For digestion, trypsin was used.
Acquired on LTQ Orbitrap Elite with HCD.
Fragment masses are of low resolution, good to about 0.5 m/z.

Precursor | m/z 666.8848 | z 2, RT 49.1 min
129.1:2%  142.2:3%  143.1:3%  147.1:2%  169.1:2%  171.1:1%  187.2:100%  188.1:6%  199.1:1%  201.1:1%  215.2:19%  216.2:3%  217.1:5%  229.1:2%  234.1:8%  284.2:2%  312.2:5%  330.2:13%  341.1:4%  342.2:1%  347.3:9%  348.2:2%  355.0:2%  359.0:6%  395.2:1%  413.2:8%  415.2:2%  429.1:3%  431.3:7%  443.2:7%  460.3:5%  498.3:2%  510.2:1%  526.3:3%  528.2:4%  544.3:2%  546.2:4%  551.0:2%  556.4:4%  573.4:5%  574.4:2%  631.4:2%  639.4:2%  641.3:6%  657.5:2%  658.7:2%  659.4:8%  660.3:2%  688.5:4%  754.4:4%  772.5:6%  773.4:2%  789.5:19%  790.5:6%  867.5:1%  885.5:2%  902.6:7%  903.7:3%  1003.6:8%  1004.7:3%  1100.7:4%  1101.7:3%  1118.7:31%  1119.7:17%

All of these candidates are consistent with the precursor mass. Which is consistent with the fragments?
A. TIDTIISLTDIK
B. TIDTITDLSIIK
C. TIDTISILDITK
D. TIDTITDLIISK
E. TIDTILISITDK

D. The counts of b and y ions that match are 11 for A, 13 for B, 11 for C, 15 for D and 11 for E.

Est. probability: 99%
Ion assignments: a2 = 187.2 | y10 = 1118.7 | y7 = 789.5 | b2 = 215.2 | y10 isotope = 1119.7 | b3 = 330.2 | y3 = 347.3 | b4-H2O = 413.2 | y9 = 1003.6 | y2 = 234.1 | y8 = 902.6 | b4 = 431.3 | y7-NH3 = 772.5 | y7 isotope = 790.5 | y4 = 460.3 | b3-H2O = 312.2 | y5 = 573.4 | y2-NH3 = 217.1 | y10-H2O = 1100.7 | y5-NH3 = 556.4 | y6 = 688.5 | y9 isotope = 1004.7 | y8 isotope = 903.7 | b5-H2O = 526.3 | y7-NH3 isotope = 773.4 | y8-NH3 = 885.5 | b5 = 544.3 | y1 = 147.1 | y1-H2O = 129.1 | y5 isotope = 574.4